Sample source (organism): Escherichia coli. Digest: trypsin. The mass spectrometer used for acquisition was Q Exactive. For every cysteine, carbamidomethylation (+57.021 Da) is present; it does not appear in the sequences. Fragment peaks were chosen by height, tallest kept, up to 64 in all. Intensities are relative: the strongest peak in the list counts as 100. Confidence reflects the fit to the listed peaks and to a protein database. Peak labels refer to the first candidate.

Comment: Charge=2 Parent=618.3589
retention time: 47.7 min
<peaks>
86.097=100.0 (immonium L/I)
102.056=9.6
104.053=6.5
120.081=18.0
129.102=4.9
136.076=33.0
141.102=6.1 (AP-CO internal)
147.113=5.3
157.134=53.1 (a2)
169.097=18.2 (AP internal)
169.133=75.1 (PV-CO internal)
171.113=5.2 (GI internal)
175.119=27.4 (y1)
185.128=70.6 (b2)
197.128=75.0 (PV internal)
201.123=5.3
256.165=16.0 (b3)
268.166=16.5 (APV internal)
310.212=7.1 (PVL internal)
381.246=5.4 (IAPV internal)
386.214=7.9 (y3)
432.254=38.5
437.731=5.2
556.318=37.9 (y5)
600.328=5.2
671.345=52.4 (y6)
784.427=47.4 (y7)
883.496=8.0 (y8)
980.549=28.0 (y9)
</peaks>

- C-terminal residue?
  Arginine, written R.

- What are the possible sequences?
  1) AIAPVLN(deam)GIPNR [99%]